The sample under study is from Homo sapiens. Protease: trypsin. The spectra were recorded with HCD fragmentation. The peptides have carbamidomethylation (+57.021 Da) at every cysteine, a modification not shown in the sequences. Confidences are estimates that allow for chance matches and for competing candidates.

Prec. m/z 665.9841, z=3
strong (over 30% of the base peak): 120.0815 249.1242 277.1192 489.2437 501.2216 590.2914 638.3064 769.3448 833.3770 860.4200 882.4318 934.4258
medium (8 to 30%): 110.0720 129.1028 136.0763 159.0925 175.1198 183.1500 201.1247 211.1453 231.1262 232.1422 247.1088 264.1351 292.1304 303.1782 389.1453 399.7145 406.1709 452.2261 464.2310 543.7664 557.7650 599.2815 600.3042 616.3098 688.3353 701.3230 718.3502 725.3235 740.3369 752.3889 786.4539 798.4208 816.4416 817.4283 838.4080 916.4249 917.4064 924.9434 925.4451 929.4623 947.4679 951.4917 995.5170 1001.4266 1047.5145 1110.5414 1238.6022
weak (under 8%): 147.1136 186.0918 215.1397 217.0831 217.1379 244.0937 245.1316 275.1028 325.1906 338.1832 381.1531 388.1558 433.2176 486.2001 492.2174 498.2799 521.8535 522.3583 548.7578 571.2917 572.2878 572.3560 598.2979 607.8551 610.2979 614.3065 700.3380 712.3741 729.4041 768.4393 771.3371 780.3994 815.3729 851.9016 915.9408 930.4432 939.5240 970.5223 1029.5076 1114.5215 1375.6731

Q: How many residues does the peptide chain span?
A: A total of 15 residues.

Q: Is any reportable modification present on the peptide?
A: Nope.

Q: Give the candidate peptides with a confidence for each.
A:
1) FESEKHQDILMWNYR [99%]

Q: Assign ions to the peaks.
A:
- 110.0720: immonium H
- 120.0815: immonium F
- 136.0763: immonium Y
- 159.0925: immonium W
- 175.1198: y1
- 217.0831: ES internal
- 217.1379: LM-CO internal
- 244.0937: QD internal
- 245.1316: LM internal
- 249.1242: a2
- 277.1192: b2
- 338.1832: y2
- 381.1531: HQD internal
- 452.2261: y3
- 492.2174: b8-H2O 2+
- 501.2216: b8 2+
- 548.7578: b9-H2O 2+
- 557.7650: b9 2+
- 614.3065: b10 2+
- 638.3064: y4
- 688.3353: y10 2+
- 740.3369: b6-H2O
- 752.3889: y11 2+
- 769.3448: y5
- 851.9016: y13-NH3 2+
- 860.4200: y13 2+
- 882.4318: y6
- 915.9408: y14-H2O 2+
- 916.4249: y14-NH3 2+
- 924.9434: y14 2+
- 925.4451: y14 2+ isotope
- 995.5170: y7
- 1001.4266: b8
- 1110.5414: y8
- 1114.5215: b9
- 1238.6022: y9
- 1375.6731: y10

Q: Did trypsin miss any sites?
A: Count: 1. Location: after K5.

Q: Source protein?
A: N-acetyllactosaminide beta-1,3-N-acetylglucosaminyltransferase 2 (B3GNT2, Q9NY97), residues 200 to 214.